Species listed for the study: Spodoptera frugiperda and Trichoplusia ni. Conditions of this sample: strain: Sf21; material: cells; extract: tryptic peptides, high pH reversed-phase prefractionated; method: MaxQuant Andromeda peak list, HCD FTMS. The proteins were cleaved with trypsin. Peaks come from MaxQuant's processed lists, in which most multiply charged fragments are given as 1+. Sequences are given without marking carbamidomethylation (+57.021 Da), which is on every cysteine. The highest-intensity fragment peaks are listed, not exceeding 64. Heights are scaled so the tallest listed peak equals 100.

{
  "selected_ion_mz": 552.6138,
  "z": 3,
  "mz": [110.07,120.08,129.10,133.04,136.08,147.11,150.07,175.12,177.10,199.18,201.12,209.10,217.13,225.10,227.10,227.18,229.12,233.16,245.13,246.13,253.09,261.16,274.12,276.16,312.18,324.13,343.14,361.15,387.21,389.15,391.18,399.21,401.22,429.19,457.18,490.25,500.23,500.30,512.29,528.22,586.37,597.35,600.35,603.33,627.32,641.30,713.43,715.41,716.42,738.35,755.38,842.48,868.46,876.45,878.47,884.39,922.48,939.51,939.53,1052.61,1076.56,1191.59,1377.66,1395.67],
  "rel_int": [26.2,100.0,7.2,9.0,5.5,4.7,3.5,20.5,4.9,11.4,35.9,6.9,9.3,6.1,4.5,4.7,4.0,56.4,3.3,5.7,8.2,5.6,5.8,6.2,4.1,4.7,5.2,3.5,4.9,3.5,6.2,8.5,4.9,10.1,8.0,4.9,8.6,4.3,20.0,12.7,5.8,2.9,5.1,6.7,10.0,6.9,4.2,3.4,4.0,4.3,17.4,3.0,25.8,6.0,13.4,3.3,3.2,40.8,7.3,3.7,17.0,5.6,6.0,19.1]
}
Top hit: FIGFDHALQDLSHR (99%)
Theoretical neutral mass: 1654.8216 Da
Precursor error: -1.2 ppm
Matched intensity: 67%
Bond coverage: 11 of 13
Species: Spodoptera frugiperda
Residues the ladder does not order: F1-I2, G3-F4
Peak assignments: 175.12 [y1] | 312.18 [y2] | 399.21 [y3] | 512.29 [y4] | 627.32 [y5] | 755.38 [y6] | 868.46 [y7] | 939.51 [y8] | 1076.56 [y9] | 1191.59 [y10] | 1395.67 [y12] | 261.16 [b2] | 738.35 [y6-NH3] | 922.48 [y8-NH3] | 1377.66 [y12-H2O] | 233.16 [a2] | 201.12 [LS internal] | 209.10 [HA internal] | 225.10 [SH internal] | 229.12 [DL internal] | 253.09 [DH internal] | 324.13 [DHA internal] | 457.18 [GFDH internal] | 110.07 [immonium H] | 120.08 [immonium F]